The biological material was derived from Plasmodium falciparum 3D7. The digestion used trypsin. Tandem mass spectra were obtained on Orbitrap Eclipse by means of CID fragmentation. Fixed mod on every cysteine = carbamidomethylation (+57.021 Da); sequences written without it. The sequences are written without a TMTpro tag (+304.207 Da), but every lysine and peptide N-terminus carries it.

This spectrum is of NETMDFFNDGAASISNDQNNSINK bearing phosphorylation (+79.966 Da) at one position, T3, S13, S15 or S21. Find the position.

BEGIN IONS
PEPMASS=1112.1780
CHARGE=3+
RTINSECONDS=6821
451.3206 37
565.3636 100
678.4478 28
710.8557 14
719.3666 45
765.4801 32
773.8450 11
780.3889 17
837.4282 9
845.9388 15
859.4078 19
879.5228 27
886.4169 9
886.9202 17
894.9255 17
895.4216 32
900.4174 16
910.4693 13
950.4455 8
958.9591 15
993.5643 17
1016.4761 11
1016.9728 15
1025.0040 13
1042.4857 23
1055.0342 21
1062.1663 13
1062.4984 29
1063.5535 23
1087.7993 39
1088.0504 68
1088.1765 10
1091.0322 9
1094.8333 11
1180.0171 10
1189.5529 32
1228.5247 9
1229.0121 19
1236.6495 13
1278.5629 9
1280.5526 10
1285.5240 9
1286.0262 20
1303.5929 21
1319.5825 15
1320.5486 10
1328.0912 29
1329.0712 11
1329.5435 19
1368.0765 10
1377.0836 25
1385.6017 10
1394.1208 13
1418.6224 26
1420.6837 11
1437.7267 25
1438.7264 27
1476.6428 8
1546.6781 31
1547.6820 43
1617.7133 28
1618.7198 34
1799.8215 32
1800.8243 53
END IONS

S13 is the modified position, so the peptide reads NETMDFFNDGAAS(ph)ISNDQNNSINK. Ion evidence (y10^2 at 719.3666 and y10 at 1437.7267) fits S13, not S15. A fit to y10^2 at 719.3666, y4 at 765.4801 and y5 at 879.5228 is obtained with S13 and not with S21. Agreement with b5 at 895.4216, b7 at 1189.5529 and b11 at 1546.6781 is found for S13 but not for T3.

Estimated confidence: very strong
Ions assigned: [(451.3206, "y1 +K"), (565.3636, "y2 +N"), (678.4478, "y3 +I"), (765.4801, "y4 +S"), (879.5228, "y5 +N"), (993.5643, "y6 +N"), (1236.6495, "y8 +DQ"), (1437.7267, "y10 +SN"), (719.3666, "y10^2"), (859.4078, "y12^2 +S(ph)I"), (894.9255, "y13^2 +A"), (958.9591, "y15^2 +GA"), (1016.4761, "y16^2 +D"), (1394.1208, "y22^2"), (780.3889, "b4"), (895.4216, "b5 +D"), (1042.4857, "b6 +F"), (1189.5529, "b7 +F"), (1303.5929, "b8 +N"), (1418.6224, "b9 +D"), (1546.6781, "b11 +GA"), (1617.7133, "b12 +A"), (710.8557, "y10-NH3^2"), (845.9388, "y13-H3PO4^2"), (886.4169, "y13-NH3^2"), (950.4455, "y15-NH3^2"), (1385.6017, "y22-NH3^2"), (1799.8215, "b14-H3PO4"), (886.9202, "y13-NH3^2+i"), (1016.9728, "y16^2+i"), (1438.7264, "y10+i"), (1547.6820, "b11+i"), (1618.7198, "b12+i"), (1800.8243, "b14-H3PO4+i")]